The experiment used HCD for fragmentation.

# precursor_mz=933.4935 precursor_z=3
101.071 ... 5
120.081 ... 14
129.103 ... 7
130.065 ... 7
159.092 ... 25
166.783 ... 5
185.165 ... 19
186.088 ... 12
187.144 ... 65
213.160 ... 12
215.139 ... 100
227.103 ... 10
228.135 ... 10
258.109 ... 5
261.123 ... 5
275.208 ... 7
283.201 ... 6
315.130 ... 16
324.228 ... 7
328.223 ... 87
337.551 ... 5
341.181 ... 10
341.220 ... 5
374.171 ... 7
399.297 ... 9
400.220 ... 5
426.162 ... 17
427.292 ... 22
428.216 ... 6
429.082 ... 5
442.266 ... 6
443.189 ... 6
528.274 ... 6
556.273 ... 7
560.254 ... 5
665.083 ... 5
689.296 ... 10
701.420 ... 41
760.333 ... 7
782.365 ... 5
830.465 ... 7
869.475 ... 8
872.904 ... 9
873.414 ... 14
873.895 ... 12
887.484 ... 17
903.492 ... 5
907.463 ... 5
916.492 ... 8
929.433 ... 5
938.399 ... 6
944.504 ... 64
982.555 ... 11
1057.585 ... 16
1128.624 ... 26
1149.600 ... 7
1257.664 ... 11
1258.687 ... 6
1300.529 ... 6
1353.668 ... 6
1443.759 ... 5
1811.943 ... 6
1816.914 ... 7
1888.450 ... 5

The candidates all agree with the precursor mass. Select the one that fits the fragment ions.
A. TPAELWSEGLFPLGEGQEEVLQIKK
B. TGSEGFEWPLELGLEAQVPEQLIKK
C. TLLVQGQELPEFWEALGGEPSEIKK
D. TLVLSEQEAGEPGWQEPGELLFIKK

It is C, TLLVQGQELPEFWEALGGEPSEIKK. Per candidate, the matched b and y ions number 1 for A, 1 for B, 15 for C and 3 for D.

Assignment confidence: very strong, 99%
Fragment matches: immonium Q (101.07), immonium F (120.08), y1-H2O (129.10), immonium W (159.09), internal LV-CO (185.17), internal QG (186.09), a2 (187.14), internal LV (213.16), b2 (215.14), internal PE (227.10), internal VQ (228.14), internal QE (258.11), y2 (275.21), internal GQE (315.13), b3 (328.22), internal LVQ (341.22), internal PEF (374.17), a4 (399.30), b4 (427.29), internal GQEL (428.22), internal QGQE (443.19), internal PEFW (560.25), internal PEFWE (689.30), y6 (701.42), internal PEFWEA (760.33), y7 (830.47), b8 (869.48), y8 (887.48), y9 (944.50), b9 (982.56), y10 (1057.59), y11 (1128.62), y12 (1257.66), y13 (1443.76), y16 (1816.91)